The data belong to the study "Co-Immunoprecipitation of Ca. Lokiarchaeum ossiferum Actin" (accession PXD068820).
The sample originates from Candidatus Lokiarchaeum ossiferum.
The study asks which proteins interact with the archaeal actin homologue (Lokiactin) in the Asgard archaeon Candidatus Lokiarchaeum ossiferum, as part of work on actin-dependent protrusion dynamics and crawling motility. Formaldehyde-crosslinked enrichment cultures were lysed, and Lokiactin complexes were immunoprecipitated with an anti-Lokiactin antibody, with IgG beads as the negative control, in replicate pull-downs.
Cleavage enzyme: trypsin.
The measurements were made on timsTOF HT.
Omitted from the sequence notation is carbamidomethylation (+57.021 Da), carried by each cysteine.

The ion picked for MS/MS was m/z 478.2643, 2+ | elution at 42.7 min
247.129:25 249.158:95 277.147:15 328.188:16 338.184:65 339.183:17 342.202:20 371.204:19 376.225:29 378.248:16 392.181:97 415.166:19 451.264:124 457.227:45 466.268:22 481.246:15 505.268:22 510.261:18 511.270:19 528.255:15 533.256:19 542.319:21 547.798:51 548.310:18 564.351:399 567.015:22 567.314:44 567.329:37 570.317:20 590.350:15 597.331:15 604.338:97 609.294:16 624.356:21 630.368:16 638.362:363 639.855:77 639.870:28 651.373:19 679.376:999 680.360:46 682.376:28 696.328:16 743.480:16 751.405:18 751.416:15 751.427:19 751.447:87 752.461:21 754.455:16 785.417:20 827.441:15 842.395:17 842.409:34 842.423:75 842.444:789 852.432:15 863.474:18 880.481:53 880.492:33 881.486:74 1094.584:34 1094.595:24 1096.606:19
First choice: IYDLLYR (confident)
Chemical formula: C46H70N10O12 | Precursor error: -3.6 ppm | Intensity explained: 58% | Bond coverage: 5 of 6 | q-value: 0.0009 | Organism: Candidatus Lokiarchaeum | Measured neutral mass: 954.514 Da
Fragment assignments: 679.376 is y5, 842.444 is y6, 564.351 is y4, 451.264 is y3, 392.181 is b3, 249.158 is a2, 338.184 is y2, 505.268 is b4, 342.202 is int DLL